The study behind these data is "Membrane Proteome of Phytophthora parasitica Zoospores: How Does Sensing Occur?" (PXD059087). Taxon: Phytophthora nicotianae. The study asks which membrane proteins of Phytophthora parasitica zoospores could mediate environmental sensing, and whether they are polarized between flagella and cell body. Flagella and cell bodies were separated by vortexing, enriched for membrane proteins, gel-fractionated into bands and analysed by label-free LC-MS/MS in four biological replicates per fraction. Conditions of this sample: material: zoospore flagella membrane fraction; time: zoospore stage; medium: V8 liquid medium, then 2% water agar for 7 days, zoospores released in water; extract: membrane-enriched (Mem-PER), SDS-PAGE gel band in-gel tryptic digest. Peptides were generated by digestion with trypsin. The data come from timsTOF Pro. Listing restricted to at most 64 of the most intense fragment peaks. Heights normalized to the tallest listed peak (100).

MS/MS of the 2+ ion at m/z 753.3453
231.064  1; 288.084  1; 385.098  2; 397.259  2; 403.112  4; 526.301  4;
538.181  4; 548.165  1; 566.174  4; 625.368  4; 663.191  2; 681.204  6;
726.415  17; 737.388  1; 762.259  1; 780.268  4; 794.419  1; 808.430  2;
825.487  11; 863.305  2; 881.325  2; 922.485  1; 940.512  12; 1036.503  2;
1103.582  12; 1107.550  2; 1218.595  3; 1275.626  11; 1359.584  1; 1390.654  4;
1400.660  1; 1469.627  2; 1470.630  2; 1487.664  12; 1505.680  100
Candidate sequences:
  DDGDYDVTVEHLK - 99%
Modifications: none | Chemical formula: C64H96N16O26 | Calculated monoisotopic mass: 1504.6682 Da | Precursor mass error: +5.2 ppm | Explained intensity: 89% | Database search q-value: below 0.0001 | Precursor neutral mass: 1504.676 Da
Explained peaks:
  397.259 y3
  526.301 y4
  625.368 y5
  726.415 y6
  825.487 y7
  940.512 y8
  1103.582 y9
  1218.595 y10
  1275.626 y11
  1390.654 y12
  231.064 b2
  288.084 b3
  403.112 b4
  566.174 b5
  681.204 b6
  780.268 b7
  881.325 b8
  1359.584 b12
  385.098 b4-H2O
  548.165 b5-H2O
  663.191 b6-H2O
  762.259 b7-H2O
  863.305 b8-H2O
  538.181 a5
  1505.680 precursor